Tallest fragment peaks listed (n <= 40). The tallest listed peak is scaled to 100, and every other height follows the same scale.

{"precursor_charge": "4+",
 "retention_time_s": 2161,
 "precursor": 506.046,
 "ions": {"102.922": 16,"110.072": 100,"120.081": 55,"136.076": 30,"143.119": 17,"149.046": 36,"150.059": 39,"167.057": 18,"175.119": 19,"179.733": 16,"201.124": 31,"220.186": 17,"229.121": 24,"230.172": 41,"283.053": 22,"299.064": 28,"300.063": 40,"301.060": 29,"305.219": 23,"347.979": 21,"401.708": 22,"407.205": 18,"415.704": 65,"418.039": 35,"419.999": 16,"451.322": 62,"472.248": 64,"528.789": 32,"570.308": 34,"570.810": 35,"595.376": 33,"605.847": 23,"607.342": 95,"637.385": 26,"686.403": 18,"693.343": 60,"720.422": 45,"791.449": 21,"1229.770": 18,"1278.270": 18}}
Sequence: (tmtpro)-EDGSHILTVGIGSK(tmtpro) (90%)
Modifications: a TMTpro tag on the N-terminus and a TMTpro tag on K14 | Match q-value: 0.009 | Protein: DmX-like protein 1 (Dmxl1, Q6PNC0) | Location: 1145-1158 | Protein's organism: Mus musculus | Measured neutral mass: 2020.155 Da
Ion assignments: 110.072 H immonium; 305.219 cleaved tag; 415.704 b5++; 451.322 y1; 472.248 b6++; 528.789 b7++; 570.308 b8-H2O++; 570.810 b8-H2O++ iso1; 595.376 y3; 693.343 b4

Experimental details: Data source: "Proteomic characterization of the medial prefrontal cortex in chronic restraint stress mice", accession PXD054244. Material from Mus musculus was analysed. Conditions of this sample: material: medial prefrontal cortex. Enzymatic digestion was performed using trypsin. Which instrument? Orbitrap Fusion Lumos.